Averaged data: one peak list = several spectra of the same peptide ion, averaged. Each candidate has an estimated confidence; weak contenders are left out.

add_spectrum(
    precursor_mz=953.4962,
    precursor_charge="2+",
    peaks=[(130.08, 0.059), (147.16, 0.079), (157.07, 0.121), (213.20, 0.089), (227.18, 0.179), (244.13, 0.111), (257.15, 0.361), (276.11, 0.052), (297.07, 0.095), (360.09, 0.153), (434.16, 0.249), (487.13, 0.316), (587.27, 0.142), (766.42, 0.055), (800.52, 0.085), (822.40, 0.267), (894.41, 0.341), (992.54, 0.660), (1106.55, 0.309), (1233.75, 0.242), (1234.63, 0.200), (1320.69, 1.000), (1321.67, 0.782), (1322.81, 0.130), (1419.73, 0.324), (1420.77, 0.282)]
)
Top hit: TEQQVSQLVAQLFQMR (confidence 0.90)
Mods: none
Formula: C82H136N24O26S
Calculated mass: 1904.9778 Da
Intensity explained: 68%
Bonds covered: 6 of 15
Stretches of unproven order: T1-Q4, Q7-L8, V9-A10, Q11-F13, Q14-R16
Explained peaks:
* 1320.69 = y11
* 1321.67 = y11 13C
* 992.54 = y8
* 1419.73 = y12
* 487.13 = b4
* 1420.77 = y12 13C
* 822.40 = y6
* 434.16 = y3
* 1233.75 = y10
* 1234.63 = y10 13C
* 157.07 = y1-H2O
* 213.20 = b2-H2O

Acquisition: The sample was taken from Zea mays. Method used for fragmentation: HCD. Fragments were measured at unit resolution, so match them within 0.5 m/z.